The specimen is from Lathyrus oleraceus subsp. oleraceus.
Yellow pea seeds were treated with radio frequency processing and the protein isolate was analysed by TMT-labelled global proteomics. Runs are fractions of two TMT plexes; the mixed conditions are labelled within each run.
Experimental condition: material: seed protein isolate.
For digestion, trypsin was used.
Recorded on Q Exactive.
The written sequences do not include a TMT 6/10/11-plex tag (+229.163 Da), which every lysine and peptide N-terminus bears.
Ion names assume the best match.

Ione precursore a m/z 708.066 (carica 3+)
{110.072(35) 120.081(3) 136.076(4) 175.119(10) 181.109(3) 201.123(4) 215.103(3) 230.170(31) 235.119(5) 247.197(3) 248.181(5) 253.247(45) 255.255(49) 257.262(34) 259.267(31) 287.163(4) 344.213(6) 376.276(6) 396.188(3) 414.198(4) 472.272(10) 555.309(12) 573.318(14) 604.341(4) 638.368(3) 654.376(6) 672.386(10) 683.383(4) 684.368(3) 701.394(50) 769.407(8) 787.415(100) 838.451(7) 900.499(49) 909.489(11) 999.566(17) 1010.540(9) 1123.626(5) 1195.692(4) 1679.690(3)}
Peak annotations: 175.119: y1; 604.341: y5; 701.394: y6; 838.451: y7; 909.489: y8; 1010.540: y9; 1123.626: y10; 344.213: b1; 472.272: b2; 573.318: b3; 672.386: b4; 787.415: b5; 900.499: b6; 999.566: b7; 683.383: y6-H2O; 684.368: y6-NH3; 555.309: b3-H2O; 654.376: b4-H2O; 769.407: b5-H2O; 1195.692: b9-H2O; 201.123: TV internal; 215.103: VD internal; 235.119: HP internal; 414.198: PTQS internal; 110.072: immonium H; 230.170: cleaved tag
Putative IDs:
  NQTVDLVLTAHPTQSIR, confident, 99%
Chemical formula: C89[13C]4H157N26[15N]O29
Calculated mass: 2121.1745 Da
Share of listed intensity explained: 68%
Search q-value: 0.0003
Protein match: phosphoenolpyruvate carboxylase (KIW84_044165, A0A9D5ASN8)